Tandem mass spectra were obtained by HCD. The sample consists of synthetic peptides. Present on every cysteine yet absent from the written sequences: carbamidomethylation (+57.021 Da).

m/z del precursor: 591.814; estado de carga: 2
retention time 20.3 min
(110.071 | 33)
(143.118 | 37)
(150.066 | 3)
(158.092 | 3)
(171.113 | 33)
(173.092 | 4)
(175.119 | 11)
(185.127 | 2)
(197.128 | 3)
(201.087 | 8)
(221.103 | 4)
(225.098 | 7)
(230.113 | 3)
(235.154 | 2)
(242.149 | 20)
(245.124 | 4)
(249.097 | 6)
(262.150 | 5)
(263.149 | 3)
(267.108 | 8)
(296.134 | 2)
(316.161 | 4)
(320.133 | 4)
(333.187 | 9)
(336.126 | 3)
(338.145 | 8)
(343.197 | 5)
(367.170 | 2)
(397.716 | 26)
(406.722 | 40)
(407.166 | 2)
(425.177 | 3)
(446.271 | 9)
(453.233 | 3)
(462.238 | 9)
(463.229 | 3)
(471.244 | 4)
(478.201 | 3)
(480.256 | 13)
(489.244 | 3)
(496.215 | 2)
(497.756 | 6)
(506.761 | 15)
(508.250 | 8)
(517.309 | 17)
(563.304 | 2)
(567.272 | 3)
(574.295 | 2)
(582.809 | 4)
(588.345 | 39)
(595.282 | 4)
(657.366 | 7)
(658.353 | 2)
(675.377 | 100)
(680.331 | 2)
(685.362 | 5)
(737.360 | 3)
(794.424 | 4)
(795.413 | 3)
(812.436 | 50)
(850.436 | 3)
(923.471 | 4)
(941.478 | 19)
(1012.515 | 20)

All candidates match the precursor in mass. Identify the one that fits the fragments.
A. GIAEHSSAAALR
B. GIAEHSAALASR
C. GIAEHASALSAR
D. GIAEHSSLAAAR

It is B, GIAEHSAALASR. A count of matched b and y ions gives 14 for A, 20 for B, 17 for C and 15 for D.

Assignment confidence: very high
Assigned peaks: 175.119 [y1] | 262.150 [y2] | 333.187 [y3] | 446.271 [y4] | 517.309 [y5] | 588.345 [y6] | 675.377 [y7] | 812.436 [y8] | 406.722 [y8^2] | 941.478 [y9] | 471.244 [y9^2] | 1012.515 [y10] | 506.761 [y10^2] | 563.304 [y11^2] | 171.113 [b2] | 242.149 [b3] | 508.250 [b5] | 595.282 [b6] | 737.360 [b8] | 850.436 [b9] | 158.092 [y1-NH3] | 245.124 [y2-NH3] | 316.161 [y3-NH3] | 657.366 [y7-H2O] | 658.353 [y7-NH3] | 794.424 [y8-H2O] | 795.413 [y8-NH3] | 397.716 [y8-H2O^2] | 923.471 [y9-H2O] | 462.238 [y9-H2O^2] | 497.756 [y10-H2O^2] | 143.118 [a2] | 480.256 [a5] | 582.809 [precursor-H2O^2] | 173.092 [int. AE-CO] | 185.127 [int. IA] | 201.087 [int. AE] | 225.098 [int. HS] | 230.113 [int. SAA] | 249.097 [int. EH-H2O] | 267.108 [int. EH] | 296.134 [int. HSA] | 320.133 [int. AEH-H2O] | 338.145 [int. AEH] | 343.197 [int. SAAL] | 367.170 [int. HSAA] | 425.177 [int. AEHS] | 110.071 [imm. H]